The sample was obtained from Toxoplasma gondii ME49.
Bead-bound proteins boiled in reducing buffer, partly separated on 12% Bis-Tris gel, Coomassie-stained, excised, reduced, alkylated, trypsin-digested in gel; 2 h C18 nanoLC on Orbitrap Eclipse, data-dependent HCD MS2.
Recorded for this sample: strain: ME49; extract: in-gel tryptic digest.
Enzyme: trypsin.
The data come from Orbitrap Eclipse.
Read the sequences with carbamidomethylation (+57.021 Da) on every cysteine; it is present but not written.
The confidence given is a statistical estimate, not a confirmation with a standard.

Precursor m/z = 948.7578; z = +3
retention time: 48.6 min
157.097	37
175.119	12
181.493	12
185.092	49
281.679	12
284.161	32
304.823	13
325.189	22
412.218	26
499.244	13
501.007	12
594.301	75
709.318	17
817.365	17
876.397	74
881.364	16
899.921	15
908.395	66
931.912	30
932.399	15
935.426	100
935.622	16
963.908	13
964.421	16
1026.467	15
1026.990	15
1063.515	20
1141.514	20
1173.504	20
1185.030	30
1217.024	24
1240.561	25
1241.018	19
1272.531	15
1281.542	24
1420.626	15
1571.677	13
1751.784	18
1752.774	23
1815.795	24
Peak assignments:
mz,ion
157.10,a2
175.12,y1
185.09,b2
284.16,b3
325.19,PVQ internal
412.22,b4
499.24,b5
594.30,y5
709.32,y6
876.40,y16-64^2+
908.40,y16^2+
935.43,y8
963.91,y17-17^2+
1063.52,y9
1141.51,y21-64^2+
1173.50,y21^2+
1185.03,y22-64^2+
1217.02,y22^2+
1272.53,y23-17^2+
1420.63,y13-64
1571.68,y14
1751.78,y16-64
1752.77,y16-64 isotope
1815.80,y16
Ranking:
- SPVQSTETAQPFSGCGM[Oxidation]KPEDSGQFR, high
Mods: oxidation on M17; Chemical formula: C118H182N34O44S2; Calculated monoisotopic mass: 2843.2491 Da; Precursor mass error: +0.9 ppm; Precursor neutral mass: 2843.252 Da; Stretches of unproven order: S1-P2, T6-Q10, P11-F12, S13-M17, P19-E20, S22-F25